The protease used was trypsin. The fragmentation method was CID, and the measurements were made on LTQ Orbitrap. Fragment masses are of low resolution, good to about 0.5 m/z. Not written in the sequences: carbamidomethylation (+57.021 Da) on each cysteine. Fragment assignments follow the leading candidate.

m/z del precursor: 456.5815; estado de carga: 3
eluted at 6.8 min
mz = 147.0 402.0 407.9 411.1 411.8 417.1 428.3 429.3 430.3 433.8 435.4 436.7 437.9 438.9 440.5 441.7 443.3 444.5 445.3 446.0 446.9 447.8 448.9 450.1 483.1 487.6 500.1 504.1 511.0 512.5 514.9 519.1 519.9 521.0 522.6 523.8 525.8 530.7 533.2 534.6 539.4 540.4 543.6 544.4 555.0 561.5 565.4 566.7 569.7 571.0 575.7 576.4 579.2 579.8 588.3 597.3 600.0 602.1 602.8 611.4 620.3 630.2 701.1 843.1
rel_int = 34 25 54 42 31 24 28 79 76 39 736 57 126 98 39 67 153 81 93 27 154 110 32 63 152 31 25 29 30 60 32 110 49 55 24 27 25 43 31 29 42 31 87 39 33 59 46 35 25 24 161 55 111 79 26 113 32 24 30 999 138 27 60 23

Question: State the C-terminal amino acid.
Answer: K, lysine.

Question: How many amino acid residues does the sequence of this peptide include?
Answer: It has 13 residues.

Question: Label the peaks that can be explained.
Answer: y1 +K 147.0, y5 539.4, y8++ +M(ox)AK 443.3, y12+++ 437.9, b5 483.1, b6 +M(ox) 630.2, b10++ 519.1, b11++ +L 575.7, b12++ +A 611.4

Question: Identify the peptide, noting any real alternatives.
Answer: {"GGRPDM(ox)AKAHLAK": "98%"}

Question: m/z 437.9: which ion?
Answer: The ion y12+++ gives the peak at m/z 437.9; it corresponds to the last 12 residues (GRPDMAKAHLAK), charge 3+.

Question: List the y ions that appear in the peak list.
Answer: y1, y5, y8 and y12.

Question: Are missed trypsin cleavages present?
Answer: missed=1; after K8.

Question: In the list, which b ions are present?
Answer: b5, b6, b10, b11 and b12.